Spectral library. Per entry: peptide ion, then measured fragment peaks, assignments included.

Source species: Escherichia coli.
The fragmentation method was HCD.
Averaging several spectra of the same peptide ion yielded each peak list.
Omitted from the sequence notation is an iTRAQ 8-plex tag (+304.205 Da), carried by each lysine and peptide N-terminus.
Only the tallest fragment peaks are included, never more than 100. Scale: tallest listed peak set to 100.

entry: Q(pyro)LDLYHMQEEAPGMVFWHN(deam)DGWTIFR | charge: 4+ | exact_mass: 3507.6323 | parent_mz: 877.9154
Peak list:
(101.072 7.6%) <imm. Q>
(102.056 10.3%) <imm. E>
(104.054 18.6%) <imm. M>
(110.073 100.0%) <imm. H>
(127.088 5.1%) <internal PG-28>
(130.066 8.6%)
(132.082 6.9%)
(136.077 18.2%) <imm. Y>
(139.088 7.5%)
(141.094 5.9%)
(141.104 9.4%) <internal AP-28>
(143.102 8.9%)
(145.101 10.7%)
(145.111 5.3%)
(147.110 9.1%)
(149.117 5.0%)
(155.083 16.9%) <internal PG>
(156.077 6.2%)
(157.099 4.8%)
(159.093 51.8%) <imm. W>
(161.112 6.6%)
(163.099 4.2%)
(163.112 5.3%)
(165.119 3.6%)
(166.103 12.4%)
(169.098 5.5%) <internal AP>
(175.121 21.5%) <y1>
(183.151 5.0%)
(197.131 5.8%) <internal TI-18>
(201.126 5.4%) <internal LD-28>
(201.185 22.4%)
(203.185 5.9%)
(205.193 6.9%)
(211.146 4.0%)
(213.088 5.0%)
(215.142 3.9%) <internal TI>
(216.099 4.8%)
(219.195 18.9%)
(221.197 5.3%)
(223.203 5.2%)
(226.120 4.3%) <internal APG>
(229.120 4.6%) <internal LD>
(233.132 3.9%)
(255.088 4.4%)
(259.095 23.4%) <internal EE>
(261.103 7.6%)
(262.154 4.4%)
(269.127 4.3%)
(286.123 6.7%) <internal PGM>
(305.211 10.0%) <whole tag>
(323.223 12.6%)
(340.155 3.9%)
(357.197 3.7%)
(385.196 6.6%) <internal PGMV>
(418.297 4.0%)
(420.240 4.7%)
(434.255 4.2%)
(440.283 22.4%)
(451.320 18.1%)
(496.271 3.8%)
(515.291 15.7%)
(529.289 15.9%) <b6^2>
(542.294 5.8%)
(548.372 6.1%)
(549.274 4.2%)
(573.776 13.1%) <y9^2>
(585.363 4.8%)
(594.810 5.9%) <b7^2>
(634.901 7.6%)
(658.839 13.5%) <b8^2>
(663.315 5.0%)
(691.439 4.5%)
(723.359 10.9%) <b9^2>
(776.418 6.3%)
(778.411 3.9%)
(779.431 23.2%) <y6>
(787.881 20.3%) <b10^2>
(823.400 28.1%) <b11^2>
(833.461 5.9%)
(859.455 6.2%)
(880.528 5.6%)
(894.453 19.6%) <y7>
(900.437 18.7%) <b13^2>
(920.515 17.2%) <b5>
(933.440 3.9%)
(952.459 5.0%)
(965.954 4.4%) <b14^2>
(966.446 5.8%) <b14^2+i>
(991.470 4.0%) <y8-18>
(992.472 4.2%) <y8-18+i>
(1009.483 32.8%) <y8>
(1015.493 5.9%) <b15^2>
(1027.581 4.5%)
(1057.562 5.2%) <b6>
(1146.543 18.0%) <y9>
(1148.566 5.4%)
(1332.617 6.7%) <y10>
(1479.675 5.7%) <y11>
(1480.712 4.7%)
(1645.794 5.0%) <b11>
Probability: 0.99

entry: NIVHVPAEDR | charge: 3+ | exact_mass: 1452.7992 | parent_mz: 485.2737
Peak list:
(101.072 5.0%)
(102.056 8.4%) <imm. E>
(104.054 2.3%)
(110.072 100.0%) <imm. H>
(110.079 2.2%)
(129.103 12.7%)
(130.069 4.2%)
(130.087 5.5%)
(133.044 5.9%)
(136.077 1.9%)
(139.088 6.6%)
(141.067 4.0%)
(141.094 5.1%)
(141.104 7.8%)
(143.101 8.6%)
(143.111 4.4%)
(145.101 12.9%)
(145.111 6.5%)
(147.109 10.2%)
(149.117 6.4%)
(153.110 19.7%)
(155.083 1.6%)
(156.078 1.9%)
(157.098 4.3%)
(158.083 7.8%)
(158.092 6.8%) <y1-17>
(159.093 7.6%)
(159.106 4.4%)
(160.088 8.5%)
(161.112 5.6%)
(162.096 8.6%)
(163.099 31.0%)
(163.112 14.5%)
(165.119 13.0%)
(166.089 1.8%)
(166.103 52.2%)
(169.098 5.9%)
(175.120 24.9%) <y1>
(177.119 2.1%)
(181.639 2.0%)
(183.114 5.4%)
(186.125 1.9%)
(187.128 2.0%)
(197.130 4.1%)
(201.185 36.4%)
(203.185 9.7%)
(204.082 12.2%)
(205.192 12.8%)
(209.093 1.6%)
(209.142 4.9%)
(215.122 2.3%)
(215.142 1.7%)
(219.195 30.7%)
(221.196 8.1%)
(221.640 1.9%)
(222.104 4.1%)
(223.202 10.1%)
(226.120 9.3%)
(232.077 8.0%)
(237.136 1.9%)
(244.131 1.6%)
(250.150 6.7%)
(255.088 9.1%)
(259.096 4.1%)
(261.158 6.0%)
(267.144 2.0%)
(290.149 4.3%) <y2>
(301.186 1.7%)
(305.212 16.2%) <whole tag>
(323.223 18.3%)
(361.120 3.8%)
(362.232 4.5%)
(362.273 1.6%)
(381.298 1.9%)
(388.250 6.1%)
(406.262 4.3%)
(419.257 16.0%) <b1>
(420.245 2.0%)
(433.272 14.8%)
(434.265 2.0%) <b5^2>
(440.282 2.1%)
(451.319 18.5%)
(504.346 4.0%) <a2>
(508.341 6.1%)
(519.321 1.8%)
(532.342 13.9%) <b2>
(533.338 2.3%) <b2+i>
(546.303 1.9%)
(547.314 23.8%)
(565.362 11.3%)
(587.282 13.6%) <y5>
(603.831 1.9%)
(609.387 3.9%)
(618.386 1.8%)
(631.408 12.2%) <b3>
(646.383 4.2%)
(686.348 4.1%) <y6>
(738.440 1.7%)
(775.424 6.1%)
(884.437 4.0%)
Probability: 0.99